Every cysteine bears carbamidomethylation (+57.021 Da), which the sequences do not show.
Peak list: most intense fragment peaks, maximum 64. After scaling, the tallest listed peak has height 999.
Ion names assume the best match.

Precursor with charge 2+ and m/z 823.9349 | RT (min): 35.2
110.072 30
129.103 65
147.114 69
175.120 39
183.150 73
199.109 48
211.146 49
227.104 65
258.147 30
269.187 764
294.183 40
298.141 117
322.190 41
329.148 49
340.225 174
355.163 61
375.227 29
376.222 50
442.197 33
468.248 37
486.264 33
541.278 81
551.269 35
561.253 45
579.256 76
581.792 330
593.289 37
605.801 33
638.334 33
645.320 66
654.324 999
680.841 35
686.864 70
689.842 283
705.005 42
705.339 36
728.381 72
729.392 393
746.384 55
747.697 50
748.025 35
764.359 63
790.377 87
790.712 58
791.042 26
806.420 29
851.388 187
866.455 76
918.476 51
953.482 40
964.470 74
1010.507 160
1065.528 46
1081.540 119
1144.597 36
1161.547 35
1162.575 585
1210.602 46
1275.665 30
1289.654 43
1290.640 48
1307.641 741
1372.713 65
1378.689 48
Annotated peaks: y12(2+) (654.324); b2 (269.187); y12 (1307.641); y6 (729.392); y13(2+) (689.842); b3 (340.225); y9 (1010.507); y10 (1081.540); int. APE (298.141); y10(2+) (541.278); y7 (866.455); int. PEAGSH (579.256); y1 (147.114); y12-18(2+) (645.320); int. PE (227.104); y1-18 (129.103); int. PEAG (355.163); y14(2+) (746.384); b9 (918.476); y3 (376.222); int. PE-28 (199.109); y13 (1378.689); y11 (1210.602); y8 (953.482); y13-18(2+) (680.841); y4-18 (486.264); int. PEAGS (442.197); y11(2+) (605.801); y2-17 (258.147); imm H (110.072)
ID: [+42.0106]-LLAPEAGSHPQQTQK, probability 99%
Modified residues: acetylation on the N-terminus | Chemical formula: C71H115N21O24 | Theoretical neutral mass: 1645.8424 Da | Precursor error: +7.8 ppm | Backbone bonds with an ion: 11 of 14 | Source protein: Torsin-1A-interacting protein 2 (TOR1AIP2, Q8NFQ8) | Location: 181-195 | Organism: Homo sapiens | Measured neutral mass: 1645.855 Da | Order not fixed by the main ion series: P10-Q12, T13-Q14

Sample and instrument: Species: Homo sapiens. The enzyme used for digestion was trypsin. For these spectra the fragmentation method was HCD.